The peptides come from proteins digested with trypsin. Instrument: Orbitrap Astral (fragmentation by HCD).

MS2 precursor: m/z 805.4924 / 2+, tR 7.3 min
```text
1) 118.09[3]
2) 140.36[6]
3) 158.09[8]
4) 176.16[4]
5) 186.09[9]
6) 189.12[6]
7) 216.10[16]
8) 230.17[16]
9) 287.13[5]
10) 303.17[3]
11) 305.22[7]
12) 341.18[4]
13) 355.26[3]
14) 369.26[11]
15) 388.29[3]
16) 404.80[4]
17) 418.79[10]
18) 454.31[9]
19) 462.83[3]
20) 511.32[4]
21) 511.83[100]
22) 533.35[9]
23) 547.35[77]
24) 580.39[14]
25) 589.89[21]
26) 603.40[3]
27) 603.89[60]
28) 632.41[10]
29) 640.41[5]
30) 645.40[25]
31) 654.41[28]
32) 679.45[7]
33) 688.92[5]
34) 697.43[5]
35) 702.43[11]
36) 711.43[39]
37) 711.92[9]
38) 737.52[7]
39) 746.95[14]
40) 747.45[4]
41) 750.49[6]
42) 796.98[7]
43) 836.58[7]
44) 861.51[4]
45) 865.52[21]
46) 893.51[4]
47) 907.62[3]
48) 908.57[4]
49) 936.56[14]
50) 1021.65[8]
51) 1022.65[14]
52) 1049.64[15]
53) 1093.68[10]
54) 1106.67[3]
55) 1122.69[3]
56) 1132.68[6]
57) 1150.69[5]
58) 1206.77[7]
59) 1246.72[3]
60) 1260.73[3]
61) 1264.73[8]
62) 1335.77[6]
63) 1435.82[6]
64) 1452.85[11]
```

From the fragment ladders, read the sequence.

Given a precursor m/z of 805.4924 and a charge of 2+, the neutral mass equals 1608.970 Da.

y series (read from the C-terminus; start 19.018, water plus a proton):
y1 118.09: +99.07 = V
y2 189.12: +71.03 = A
y3 303.17: +114.05 = N
Subtract the last y ion from the whole peptide (MH+): 1306.81 = a gap (residues unknown)

Here is the b series, read from the N-terminus and starting from a proton (1.007):
b1 737.52: +736.51 = K(+304.21) with the terminal +304.21
b2 836.58: +99.06 = V
b3 907.62: +71.04 = A
b4 1022.65: +115.03 = D
b5 1093.68: +71.03 = A
b6 1206.77: +113.09 = L/I

Between the cleavages of b 1206.77 and y 303.17, by the precursor mass: 101.04 = T

The peptide that matches is (tmtpro)-K(tmtpro)VADALTNAV, with a calculated mass of 1608.970 Da. Note that the steps do not separate L from I.

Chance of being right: 99%
Fragment ions: 118.09 = y1; 158.09 = internal-NA-CO; 186.09 = internal-NA; 189.12 = y2; 216.10 = internal-TN; 287.13 = internal-TNA; 303.17 = y3; 305.22 = cleaved tag; 547.35 = b5++; 603.89 = b6++; 645.40 = b7-H2O++; 654.41 = b7++; 702.43 = b8-H2O++; 711.43 = b8++; 737.52 = b1; 746.95 = b9++; 796.98 = prec-NH3++; 836.58 = b2; 907.62 = b3; 1022.65 = b4; 1093.68 = b5; 1206.77 = b6